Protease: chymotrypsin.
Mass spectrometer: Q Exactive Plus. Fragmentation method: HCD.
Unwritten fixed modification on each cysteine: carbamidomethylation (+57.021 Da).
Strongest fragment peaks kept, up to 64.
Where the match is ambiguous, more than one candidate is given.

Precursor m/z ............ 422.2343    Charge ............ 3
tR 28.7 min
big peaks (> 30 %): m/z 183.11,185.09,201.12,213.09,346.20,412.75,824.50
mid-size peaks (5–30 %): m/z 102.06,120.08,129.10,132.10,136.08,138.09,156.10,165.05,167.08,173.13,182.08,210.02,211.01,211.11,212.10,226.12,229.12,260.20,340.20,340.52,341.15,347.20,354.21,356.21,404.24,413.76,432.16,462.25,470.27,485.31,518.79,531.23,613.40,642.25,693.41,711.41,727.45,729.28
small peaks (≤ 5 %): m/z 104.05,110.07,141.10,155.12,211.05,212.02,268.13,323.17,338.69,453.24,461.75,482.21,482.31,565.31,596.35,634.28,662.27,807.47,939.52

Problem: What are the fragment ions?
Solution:
132.10 y1+ +L
260.20 y2+ +K
485.31 y4+ +PQ
613.40 y5+ +K
727.45 y6+ +N
824.50 y7+ +P
412.75 y7++
939.52 y8+ +D
470.27 y8++
518.79 y9++ +P
346.20 y9+++
229.12 b2+ +EV
807.47 y7-NH3+
404.24 y7-NH3++
461.75 y8-NH3++
211.11 b2-H2O+
634.28 b6-H2O+
102.06 a1+
201.12 a2+
185.09 int. PD-CO
212.10 int. PN
213.09 int. PD
226.12 int. PQ
340.20 int. PNK
354.21 int. KPQ
482.31 int. KPQK
565.31 int. PNKPQ
693.41 int. PNKPQK

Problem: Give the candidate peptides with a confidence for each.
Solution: EVPDPNKPQKL
Assignment confidence: 0.99